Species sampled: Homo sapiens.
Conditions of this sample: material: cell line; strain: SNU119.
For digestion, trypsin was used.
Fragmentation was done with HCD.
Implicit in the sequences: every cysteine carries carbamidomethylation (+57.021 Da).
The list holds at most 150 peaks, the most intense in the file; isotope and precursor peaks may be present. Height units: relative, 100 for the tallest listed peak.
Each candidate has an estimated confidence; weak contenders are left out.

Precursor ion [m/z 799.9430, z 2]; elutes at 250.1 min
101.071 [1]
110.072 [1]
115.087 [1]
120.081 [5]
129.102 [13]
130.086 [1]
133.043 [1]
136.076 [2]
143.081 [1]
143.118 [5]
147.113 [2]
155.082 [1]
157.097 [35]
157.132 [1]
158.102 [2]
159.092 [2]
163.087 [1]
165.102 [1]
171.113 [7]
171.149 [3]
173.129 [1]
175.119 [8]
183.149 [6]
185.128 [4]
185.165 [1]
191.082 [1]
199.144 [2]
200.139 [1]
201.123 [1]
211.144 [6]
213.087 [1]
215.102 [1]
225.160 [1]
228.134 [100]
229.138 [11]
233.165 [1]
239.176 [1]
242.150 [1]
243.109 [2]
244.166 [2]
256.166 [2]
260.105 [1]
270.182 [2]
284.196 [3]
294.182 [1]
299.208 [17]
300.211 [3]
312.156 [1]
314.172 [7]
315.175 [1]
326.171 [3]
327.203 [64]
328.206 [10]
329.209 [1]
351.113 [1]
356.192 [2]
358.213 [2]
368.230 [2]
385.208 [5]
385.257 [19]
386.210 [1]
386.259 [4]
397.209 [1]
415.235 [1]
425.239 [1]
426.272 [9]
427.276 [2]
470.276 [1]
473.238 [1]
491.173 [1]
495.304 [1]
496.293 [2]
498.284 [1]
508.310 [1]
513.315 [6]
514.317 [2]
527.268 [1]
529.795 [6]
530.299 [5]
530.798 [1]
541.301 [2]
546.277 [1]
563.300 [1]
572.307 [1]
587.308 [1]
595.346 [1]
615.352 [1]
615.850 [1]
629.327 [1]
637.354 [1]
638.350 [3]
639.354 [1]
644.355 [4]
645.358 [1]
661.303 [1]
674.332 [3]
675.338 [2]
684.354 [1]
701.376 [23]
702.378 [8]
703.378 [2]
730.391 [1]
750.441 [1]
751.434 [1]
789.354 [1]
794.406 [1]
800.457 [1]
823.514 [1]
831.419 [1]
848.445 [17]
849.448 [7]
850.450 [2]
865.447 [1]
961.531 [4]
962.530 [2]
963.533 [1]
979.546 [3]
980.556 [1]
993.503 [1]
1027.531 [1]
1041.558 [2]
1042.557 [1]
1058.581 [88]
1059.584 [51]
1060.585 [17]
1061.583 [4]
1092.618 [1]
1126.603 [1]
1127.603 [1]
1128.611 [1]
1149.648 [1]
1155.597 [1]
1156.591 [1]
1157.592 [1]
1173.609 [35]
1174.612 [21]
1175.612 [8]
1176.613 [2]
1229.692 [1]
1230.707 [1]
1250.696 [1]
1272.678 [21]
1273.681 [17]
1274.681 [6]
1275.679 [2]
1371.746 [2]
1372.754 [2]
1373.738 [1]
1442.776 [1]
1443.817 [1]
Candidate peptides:
* [Carbamyl]-LAVVDPLFGMQPIR - 0.99
Calculated monoisotopic mass: 1597.8650 Da
Explained intensity: 91%
Source protein: Asparagine synthetase [glutamine-hydrolyzing] (ASNS, P08243)
Residues: 50-63
Species: Homo sapiens
Residues the ladder does not order: P12-I13
Peak assignments: 101.071 (imm. Q); 120.081 (imm. F); 129.102 (a(1)); 143.118 (int AV-CO); 157.097 (b(1)); 158.102 (b(1) isotope); 171.113 (int AV); 171.149 (int VV-CO); 175.119 (y(1)); 183.149 (int PL-CO); 199.144 (int VV); 200.139 (a(2)); 211.144 (int PL); 213.087 (int DP); 215.102 (int VD); 228.134 (b(2)); 229.138 (b(2) isotope); 260.105 (int MQ); 270.182 (int AVV); 299.208 (a(3)); 300.211 (a(3) isotope); 312.156 (int VDP); 314.172 (int VVD); 315.175 (int VVD isotope); 326.171 (int DPL); 327.203 (b(3)); 328.206 (b(3) isotope); 329.209 (b(3) 2nd isotope); 358.213 (int PLF); 368.230 (y(3)-NH3); 385.208 (int AVVD); 385.257 (y(3)); 386.210 (int AVVD isotope); 386.259 (y(3) isotope); 415.235 (int PLFG); 425.239 (int VDPL); 426.272 (b(4)); 427.276 (b(4) isotope); 473.238 (int DPLF); 495.304 (y(4)-H2O); 496.293 (y(4)-NH3); 513.315 (y(4)); 514.317 (y(4) isotope); 529.795 (y(9) 2+); 530.299 (y(9) 2+ isotope); 530.798 (y(9) 2+ 2nd isotope); 541.301 (b(5)); 546.277 (int PLFGM); 587.308 (y(10) 2+); 638.350 (b(6)); 639.354 (b(6) isotope); 644.355 (y(5)); 645.358 (y(5) isotope); 674.332 (int PLFGMQ); 675.338 (int PLFGMQ isotope); 684.354 (y(6)-NH3); 701.376 (y(6)); 702.378 (y(6) isotope); 703.378 (y(6) 2nd isotope); 751.434 (b(7)); 831.419 (y(7)-NH3); 848.445 (y(7)); 849.448 (y(7) isotope); 850.450 (y(7) 2nd isotope); 961.531 (y(8)); 962.530 (y(8) isotope); 963.533 (y(8) 2nd isotope); 1041.558 (y(9)-NH3); 1042.557 (y(9)-NH3 isotope); 1058.581 (y(9)); 1059.584 (y(9) isotope); 1060.585 (y(9) 2nd isotope); 1061.583 (y(9) 3rd isotope); 1155.597 (y(10)-H2O); 1156.591 (y(10)-NH3); 1157.592 (y(10)-NH3 isotope); 1173.609 (y(10)); 1174.612 (y(10) isotope); 1175.612 (y(10) 2nd isotope); 1176.613 (y(10) 3rd isotope); 1272.678 (y(11)); 1273.681 (y(11) isotope); 1274.681 (y(11) 2nd isotope); 1275.679 (y(11) 3rd isotope); 1371.746 (y(12)); 1372.754 (y(12) isotope); 1442.776 (y(13))